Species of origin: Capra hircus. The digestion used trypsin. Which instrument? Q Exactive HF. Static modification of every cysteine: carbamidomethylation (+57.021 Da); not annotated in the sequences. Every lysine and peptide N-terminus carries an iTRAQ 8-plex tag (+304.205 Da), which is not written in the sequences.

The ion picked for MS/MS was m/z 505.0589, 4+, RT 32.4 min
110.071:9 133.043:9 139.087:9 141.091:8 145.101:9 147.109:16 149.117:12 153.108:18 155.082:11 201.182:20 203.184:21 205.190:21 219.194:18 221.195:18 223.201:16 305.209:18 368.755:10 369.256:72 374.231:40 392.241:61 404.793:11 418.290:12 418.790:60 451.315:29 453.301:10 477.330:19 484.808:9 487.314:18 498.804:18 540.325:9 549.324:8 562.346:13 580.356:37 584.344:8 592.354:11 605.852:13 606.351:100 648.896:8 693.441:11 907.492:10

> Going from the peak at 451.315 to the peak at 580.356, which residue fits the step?
Subtraction gives 129.041, which matches the residue mass of glutamate (E) (129.043).

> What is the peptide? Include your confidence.
KVCTNIIEK 99%

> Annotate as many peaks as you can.
133.043 Imm-C(cam); 305.209 intact tag; 369.256 b1^2; 418.790 b2^2; 451.315 y1; 498.804 b3^2; 540.325 b4-H2O^2; 549.324 b4^2; 562.346 y2-H2O; 580.356 y2; 606.351 b5^2; 693.441 y3

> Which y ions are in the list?
y1, y2 and y3.

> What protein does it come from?
C2 domain-containing protein (A0A8C2SFQ5), residues 395 to 403; the same sequence is also encoded elsewhere (other genes: 4).

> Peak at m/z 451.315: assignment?
At m/z 451.315: y1, corresponding to the last residue (K), charge 1+.